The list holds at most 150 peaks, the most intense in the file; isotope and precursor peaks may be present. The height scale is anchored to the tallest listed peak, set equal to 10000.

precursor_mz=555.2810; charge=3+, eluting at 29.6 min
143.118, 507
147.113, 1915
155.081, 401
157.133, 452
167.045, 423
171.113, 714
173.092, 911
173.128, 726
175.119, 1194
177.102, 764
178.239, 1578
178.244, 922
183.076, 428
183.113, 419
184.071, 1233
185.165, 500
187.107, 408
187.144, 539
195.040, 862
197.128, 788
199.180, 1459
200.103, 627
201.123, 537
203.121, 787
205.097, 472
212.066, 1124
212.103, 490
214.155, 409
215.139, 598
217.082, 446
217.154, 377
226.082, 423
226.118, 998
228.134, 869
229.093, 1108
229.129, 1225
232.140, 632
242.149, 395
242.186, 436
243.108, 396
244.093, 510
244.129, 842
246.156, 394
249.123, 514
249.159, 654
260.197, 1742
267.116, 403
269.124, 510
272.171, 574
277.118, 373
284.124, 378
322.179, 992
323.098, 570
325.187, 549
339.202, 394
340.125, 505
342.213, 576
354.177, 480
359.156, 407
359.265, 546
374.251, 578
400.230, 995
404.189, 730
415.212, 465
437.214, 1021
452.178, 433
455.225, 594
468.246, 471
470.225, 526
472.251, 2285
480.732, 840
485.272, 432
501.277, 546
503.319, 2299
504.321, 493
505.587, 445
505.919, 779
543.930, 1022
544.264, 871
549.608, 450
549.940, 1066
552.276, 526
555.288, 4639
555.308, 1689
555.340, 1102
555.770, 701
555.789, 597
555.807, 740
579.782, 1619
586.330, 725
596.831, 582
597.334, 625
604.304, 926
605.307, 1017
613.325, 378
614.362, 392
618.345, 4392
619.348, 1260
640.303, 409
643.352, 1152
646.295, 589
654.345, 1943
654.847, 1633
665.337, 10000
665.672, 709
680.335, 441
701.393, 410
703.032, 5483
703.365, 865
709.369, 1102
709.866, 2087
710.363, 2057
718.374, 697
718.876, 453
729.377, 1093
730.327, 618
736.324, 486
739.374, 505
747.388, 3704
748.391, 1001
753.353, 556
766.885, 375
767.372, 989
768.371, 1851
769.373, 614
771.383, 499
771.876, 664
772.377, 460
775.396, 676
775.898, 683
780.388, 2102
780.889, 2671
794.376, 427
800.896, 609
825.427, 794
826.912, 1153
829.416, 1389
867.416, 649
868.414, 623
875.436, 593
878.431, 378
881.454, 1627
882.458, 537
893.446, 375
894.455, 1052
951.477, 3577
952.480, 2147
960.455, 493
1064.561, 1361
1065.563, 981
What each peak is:
| m/z | ion |
|---|---|
| 147.113 | y1 |
| 260.197 | y2 |
| 359.265 | y3 |
| 503.319 | y5 |
| 618.345 | y6 |
| 747.388 | y7 |
| 894.455 | y8 |
| 951.477 | y9 |
| 1064.561 | y10 |
| 596.831 | y11 2+ |
| 654.345 | y12 2+ |
| 718.374 | y13 2+ |
| 775.396 | y14 2+ |
| 229.093 | b2 |
| 242.186 | y2-H2O |
| 215.139 | y4-NH3 2+ |
| 729.377 | y7-H2O |
| 709.369 | y13-H2O 2+ |
| 709.866 | y13-NH3 2+ |
| 766.885 | y14-NH3 2+ |
| 212.066 | b2-NH3 |
| 340.125 | b3-NH3 |
| 753.353 | b7-NH3 |
| 549.608 | prec-NH3 3+ |
| 226.118 | int. GSV-H2O |
| 244.129 | int. GSV |
| 359.156 | int. DGSV |
| 485.272 | int. QDKL |
| 504.321 | y5 13C |
| 597.334 | y11 2+ 13C |
| 619.348 | y6 13C |
| 654.847 | y12 2+ 13C |
| 710.363 | y13-NH3 2+ 13C |
| 718.876 | y13 2+ 13C |
| 748.391 | y7 13C |
| 775.898 | y14 2+ 13C |
| 952.480 | y9 13C |
| 1065.563 | y10 13C |
Suggested sequence: NNQDKLGFEDGSVLK
ID confidence: very high, 99%
Modifications: none | Elemental formula: C71H114N20O26 | Precursor error: -0.1 ppm | Matched intensity: 32% | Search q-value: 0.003 | Source protein: Ubiquitin carboxyl-terminal hydrolase isozyme L1 (UCHL1, P09936) | Protein positions: 101-115 | Protein's organism: Homo sapiens | Measured neutral mass: 1662.821 Da | Termini: one end was not made by the enzyme

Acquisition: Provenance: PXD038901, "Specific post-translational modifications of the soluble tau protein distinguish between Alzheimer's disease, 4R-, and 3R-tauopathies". The biological material was derived from Homo sapiens. Sample details: material: post mortem brain cortex. Peptides were generated by digestion with trypsin. Instrument: Orbitrap Fusion Lumos, HCD.